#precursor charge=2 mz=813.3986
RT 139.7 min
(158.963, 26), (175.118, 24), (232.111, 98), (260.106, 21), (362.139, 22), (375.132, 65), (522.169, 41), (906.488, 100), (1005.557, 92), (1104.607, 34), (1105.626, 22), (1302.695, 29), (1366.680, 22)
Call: C[+57.0215]VDM[+15.9949]VVSELTSTIR
Estimated confidence: probable
Modifications: carbamidomethylation on C1 and oxidation on M4
Molecular formula: C66H116N18O25S2
Precursor error: +1.6 ppm
Share of listed intensity explained: 87%
Backbone bonds with an ion: 6 of 13
Taxon: Mus musculus
Fragment assignments: y1 175.12; a2 232.11; b2 260.11; int(VDM[+15.9949]) 362.14; b3 375.13; b4 522.17; y8 906.49; y9 1005.56; y10 1104.61; y12 1366.68

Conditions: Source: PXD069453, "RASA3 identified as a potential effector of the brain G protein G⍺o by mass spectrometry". The biological material was derived from Mus musculus. Sample details: material: whole brain lysate immunoprecipitate; treatment: control IgG IP; extract: gel plug in-gel tryptic digest. Protein digestion was performed with trypsin. Acquired on Q Exactive Plus.